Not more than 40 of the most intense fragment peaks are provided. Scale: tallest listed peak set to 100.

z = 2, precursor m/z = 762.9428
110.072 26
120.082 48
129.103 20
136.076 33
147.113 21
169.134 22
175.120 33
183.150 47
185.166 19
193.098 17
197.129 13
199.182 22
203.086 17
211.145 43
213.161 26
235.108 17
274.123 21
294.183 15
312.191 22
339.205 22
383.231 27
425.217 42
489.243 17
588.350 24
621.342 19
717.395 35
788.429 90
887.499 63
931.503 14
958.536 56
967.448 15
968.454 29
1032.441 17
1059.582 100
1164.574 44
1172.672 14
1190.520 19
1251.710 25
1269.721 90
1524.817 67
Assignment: AALPLTAVAEATGLAR (prob. 99%)
PTMs: none
Matched intensity: 52%
Bond coverage: 9 of 15
Species: Streptomyces rimosus
Measured neutral mass: 1523.871 Da
Order not fixed by the main ion series: A1-L3, A11-A15
Fragment matches:
175.120,y1 +R
588.350,y6
717.395,y7 +E
788.429,y8 +A
887.499,y9 +V
958.536,y10 +A
1059.582,y11 +T
1172.672,y12 +L
1269.721,y13 +P
1251.710,y13-H2O
183.150,int LP-CO
211.145,int LP
294.183,int PLT-H2O
312.191,int PLT
383.231,int PLTA

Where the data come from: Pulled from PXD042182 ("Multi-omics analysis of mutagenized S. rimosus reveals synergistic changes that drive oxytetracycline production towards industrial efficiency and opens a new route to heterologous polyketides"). Sample source (organism): Streptomyces rimosus subsp. rimosus. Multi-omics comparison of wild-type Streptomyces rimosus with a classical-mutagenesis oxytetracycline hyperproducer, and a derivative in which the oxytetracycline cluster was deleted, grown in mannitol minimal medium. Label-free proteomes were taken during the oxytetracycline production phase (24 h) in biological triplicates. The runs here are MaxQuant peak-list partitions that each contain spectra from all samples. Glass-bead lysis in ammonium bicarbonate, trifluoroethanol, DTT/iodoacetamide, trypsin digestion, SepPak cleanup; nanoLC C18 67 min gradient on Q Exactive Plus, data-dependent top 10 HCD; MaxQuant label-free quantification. Conditions of this sample: material: cells. The peptides result from digestion with trypsin. The peak lists were processed by MaxQuant, which moves fragments of known charge to their 1+ m/z.